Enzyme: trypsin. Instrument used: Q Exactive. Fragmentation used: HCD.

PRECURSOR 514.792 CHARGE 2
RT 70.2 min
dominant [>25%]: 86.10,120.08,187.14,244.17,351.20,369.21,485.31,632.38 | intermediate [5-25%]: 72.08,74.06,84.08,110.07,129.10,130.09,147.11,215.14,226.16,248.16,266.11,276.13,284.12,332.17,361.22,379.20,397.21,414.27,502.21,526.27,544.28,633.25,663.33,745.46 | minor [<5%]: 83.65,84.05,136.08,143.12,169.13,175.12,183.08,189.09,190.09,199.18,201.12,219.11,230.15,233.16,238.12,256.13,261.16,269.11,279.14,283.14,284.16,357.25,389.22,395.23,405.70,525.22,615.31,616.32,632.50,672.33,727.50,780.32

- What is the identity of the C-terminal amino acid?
  That is lysine (K).

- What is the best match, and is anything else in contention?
  [Gln->pyro-Glu]-QATIFAGLPK, 0.99

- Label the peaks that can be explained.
  Imm-T 74.06
a1 84.05
Imm-K-NH3 84.08
Imm-L/I 86.10
Imm-F 120.08
y1-H2O 129.10
y1-NH3 130.09
y1 147.11
b2 183.08
int(TI-CO) 187.14
int(TI) 215.14
int(FA) 219.11
y2-H2O 226.16
int(IF-CO) 233.16
y2 244.17
a3 256.13
int(IF) 261.16
b3-H2O 266.11
int(FAG) 276.13
b3 284.12
y3 357.25
a4 369.21
b4-H2O 379.20
int(IFAG) 389.22
b4 397.21
y4 414.27
y5 485.31
b5 544.28
b6 615.31
y6 632.38
b7 672.33
y7 745.46

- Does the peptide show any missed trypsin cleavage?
  None.